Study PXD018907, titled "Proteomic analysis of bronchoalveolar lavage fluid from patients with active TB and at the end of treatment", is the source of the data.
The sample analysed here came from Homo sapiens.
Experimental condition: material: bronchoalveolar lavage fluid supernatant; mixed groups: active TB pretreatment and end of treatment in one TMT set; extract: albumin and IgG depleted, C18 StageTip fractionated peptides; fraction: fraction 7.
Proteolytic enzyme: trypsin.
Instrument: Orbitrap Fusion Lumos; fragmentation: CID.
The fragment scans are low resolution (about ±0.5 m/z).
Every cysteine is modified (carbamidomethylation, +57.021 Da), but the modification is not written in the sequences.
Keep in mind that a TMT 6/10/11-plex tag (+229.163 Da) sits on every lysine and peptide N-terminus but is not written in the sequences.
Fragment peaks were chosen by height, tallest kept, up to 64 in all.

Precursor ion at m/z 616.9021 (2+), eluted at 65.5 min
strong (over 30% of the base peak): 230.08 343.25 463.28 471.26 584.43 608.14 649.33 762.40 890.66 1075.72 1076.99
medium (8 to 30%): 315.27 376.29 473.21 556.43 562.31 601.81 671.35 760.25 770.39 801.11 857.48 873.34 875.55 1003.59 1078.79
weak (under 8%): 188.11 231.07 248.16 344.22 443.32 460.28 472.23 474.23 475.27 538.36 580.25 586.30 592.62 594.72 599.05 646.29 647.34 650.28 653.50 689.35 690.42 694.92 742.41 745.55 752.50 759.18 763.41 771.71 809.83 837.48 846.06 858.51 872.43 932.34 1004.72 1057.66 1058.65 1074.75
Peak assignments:
315.27	a1
343.25	b1
376.29	y1
443.32	a2
463.28	y2
471.26	b2
472.23	b2 isotope
556.43	a3
562.31	y3
584.43	b3
608.14	parent-H2O 2+
649.33	y4
650.28	y4 isotope
653.50	b4-H2O
671.35	b4
742.41	a5
752.50	b5-H2O
762.40	y5
763.41	y5 isotope
770.39	b5
857.48	b6
858.51	b6 isotope
872.43	y6-H2O
890.66	y6
Sequences that fit: {"LQLSVSK": "high, 99%"}
Modifications: only the fixed ones | Elemental formula: C50[13C]8H103N11[15N]2O15 | Monoisotopic mass: 1231.7906 Da | Cleavages seen: 6 of 6 | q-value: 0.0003 | Organism: Homo sapiens | Residues whose order the peaks leave open: none